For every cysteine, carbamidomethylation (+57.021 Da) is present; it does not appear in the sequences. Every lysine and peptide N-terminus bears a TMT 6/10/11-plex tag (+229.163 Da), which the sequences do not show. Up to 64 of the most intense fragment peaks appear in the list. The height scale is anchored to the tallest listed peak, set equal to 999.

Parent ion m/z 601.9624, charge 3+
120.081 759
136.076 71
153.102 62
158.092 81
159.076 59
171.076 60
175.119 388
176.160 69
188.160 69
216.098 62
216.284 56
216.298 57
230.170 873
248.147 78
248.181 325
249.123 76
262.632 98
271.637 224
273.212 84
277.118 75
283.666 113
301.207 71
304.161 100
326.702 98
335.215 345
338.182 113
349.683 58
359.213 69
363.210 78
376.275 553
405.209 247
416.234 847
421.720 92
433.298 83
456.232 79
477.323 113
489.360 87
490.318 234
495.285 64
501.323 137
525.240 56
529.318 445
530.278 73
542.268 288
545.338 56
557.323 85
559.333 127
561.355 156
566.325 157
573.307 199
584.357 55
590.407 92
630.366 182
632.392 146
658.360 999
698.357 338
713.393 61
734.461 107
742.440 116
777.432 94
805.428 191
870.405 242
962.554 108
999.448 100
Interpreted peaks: 175.119 y1; 304.161 y2; 405.209 y3; 542.268 y4; 271.637 y4++; 698.357 y6; 349.683 y6++; 870.405 y8; 999.448 y9; 301.207 b1; 416.234 b2; 529.318 b3; 658.360 b4; 805.428 b5; 158.092 y1-NH3; 525.240 y4-NH3; 262.632 y4-H2O++; 273.212 a1; 501.323 a3; 630.366 a4; 777.432 a5; 249.123 internal EF-CO; 277.118 internal EF; 338.182 internal VHT; 120.081 imm. F; 230.170 tag ion
Best candidate: ADIEFEGDGVHTER (0.99)
Monoisotopic mass: 1802.8638 Da; Measured neutral mass: 1802.865 Da; Order not shown by the fragments: G7-D8, G9-V10

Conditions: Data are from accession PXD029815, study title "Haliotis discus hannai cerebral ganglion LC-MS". The biological source of the sample is Haliotis discus hannai. The study asks why abalone movement behaviour differs between day and night. Cerebral ganglia of Haliotis discus hannai were collected at midnight (group D) and noon (group L) and compared by TMT quantitative proteomics; the labelled peptide mix was fractionated into 10 fractions, each run once. Sample conditions: run type: fraction series; material: cerebral ganglion; time of day: 00:00 (group D) and 12:00 (group L) mixed in TMT set. The proteins were cleaved with trypsin. Fragmentation: HCD; instrument: LTQ FT.